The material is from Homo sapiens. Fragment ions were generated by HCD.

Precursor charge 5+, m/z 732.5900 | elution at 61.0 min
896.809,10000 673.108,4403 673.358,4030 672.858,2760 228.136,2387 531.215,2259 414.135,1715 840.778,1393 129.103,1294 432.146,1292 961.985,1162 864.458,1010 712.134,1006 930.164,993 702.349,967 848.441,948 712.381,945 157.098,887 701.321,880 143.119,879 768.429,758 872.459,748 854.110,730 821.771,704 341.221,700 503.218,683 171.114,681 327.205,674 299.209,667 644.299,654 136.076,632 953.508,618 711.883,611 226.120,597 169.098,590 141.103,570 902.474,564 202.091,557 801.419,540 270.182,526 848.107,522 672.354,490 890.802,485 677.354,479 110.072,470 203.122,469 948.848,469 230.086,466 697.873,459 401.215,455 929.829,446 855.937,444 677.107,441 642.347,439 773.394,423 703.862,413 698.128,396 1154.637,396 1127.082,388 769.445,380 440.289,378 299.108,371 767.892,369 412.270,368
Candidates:
1) MVSDVLGVAVPAGPLTTKPDYAGHQLQQIMEHKK 90%
Modifications: none | Elemental formula: C162H264N44O48S2 | Error: +3.4 ppm | Share of listed intensity explained: 44% | Backbone bonds with an ion: 13 of 33 | Protein: Snurportin-1 (SNUPN, O95149) | Residues: 281-314 | Precursor neutral mass: 3657.914 Da
Marked peaks:
* 412.270 = y3
* 672.354 = y5
* 1154.637 = y9
* 855.937 = y14++
* 961.985 = y16++
* 1127.082 = y19++
* 821.771 = y21+++
* 840.778 = y22+++
* 864.458 = y23+++
* 896.809 = y24+++
* 929.829 = y25+++
* 953.508 = y26+++
* 702.349 = b7
* 801.419 = b8
* 872.459 = b9
* 129.103 = y1-H2O
* 203.122 = a2
* 226.120 = internal-PAG
* 228.136 = internal-GVA
* 270.182 = internal-VLG
* 327.205 = internal-TKP
* 341.221 = internal-LGVA
* 110.072 = imm H
* 136.076 = imm Y
* 930.164 = y25+++ 13C